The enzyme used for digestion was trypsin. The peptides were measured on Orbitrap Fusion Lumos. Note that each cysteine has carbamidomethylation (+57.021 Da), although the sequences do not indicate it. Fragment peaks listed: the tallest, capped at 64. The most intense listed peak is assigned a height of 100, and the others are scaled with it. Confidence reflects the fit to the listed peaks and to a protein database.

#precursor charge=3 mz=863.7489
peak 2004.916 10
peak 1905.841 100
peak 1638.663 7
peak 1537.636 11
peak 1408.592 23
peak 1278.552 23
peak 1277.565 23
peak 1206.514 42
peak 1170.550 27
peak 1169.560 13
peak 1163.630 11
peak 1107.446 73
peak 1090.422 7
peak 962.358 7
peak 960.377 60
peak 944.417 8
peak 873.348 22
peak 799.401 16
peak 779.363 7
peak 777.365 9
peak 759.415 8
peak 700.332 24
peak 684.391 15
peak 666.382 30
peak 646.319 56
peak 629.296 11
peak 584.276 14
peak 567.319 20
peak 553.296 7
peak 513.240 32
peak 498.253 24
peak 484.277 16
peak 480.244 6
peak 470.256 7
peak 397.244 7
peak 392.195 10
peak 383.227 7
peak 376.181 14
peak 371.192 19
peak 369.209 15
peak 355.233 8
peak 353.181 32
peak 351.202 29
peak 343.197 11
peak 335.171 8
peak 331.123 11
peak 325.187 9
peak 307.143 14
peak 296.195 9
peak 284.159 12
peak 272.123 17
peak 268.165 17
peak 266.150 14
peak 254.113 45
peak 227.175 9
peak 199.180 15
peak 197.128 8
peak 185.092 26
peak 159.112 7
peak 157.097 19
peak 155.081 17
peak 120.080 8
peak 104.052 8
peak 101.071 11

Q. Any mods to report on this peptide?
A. No, there is none to report.

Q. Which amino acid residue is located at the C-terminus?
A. The residue is lysine (K).

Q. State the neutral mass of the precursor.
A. 2588.225 Da, which is the difference m/z − 1.00728 multiplied by 3.

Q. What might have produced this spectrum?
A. SPSVLTVPGLTEMAVFSCEAHNDK
Match probability: 99%
Also possible: -

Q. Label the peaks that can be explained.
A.
104.052 → imm M
120.080 → imm F
155.081 → internal-PG
157.097 → a2+
185.092 → b2+
197.128 → internal-VP
254.113 → b3-H2O+
266.150 → internal-PSV-H2O
268.165 → internal-PGL
272.123 → b3+
284.159 → internal-PSV
343.197 → a4+
353.181 → b4-H2O+
369.209 → internal-PGLT
371.192 → b4+
376.181 → y3+
397.244 → internal-PSVL
484.277 → b5+
498.253 → internal-PGLTE
513.240 → y4+
567.319 → b6-H2O+
584.276 → y5+
629.296 → internal-PGLTEM
666.382 → b7-H2O+
684.391 → b7+
873.348 → y7+
944.417 → y17-H2O++
960.377 → y8+
1090.422 → y9-NH3+
1107.446 → y9+
1163.630 → b12-H2O+
1206.514 → y10+
1277.565 → y11+
1408.592 → y12+
1537.636 → y13+
1638.663 → y14+
1905.841 → y17+
2004.916 → y18+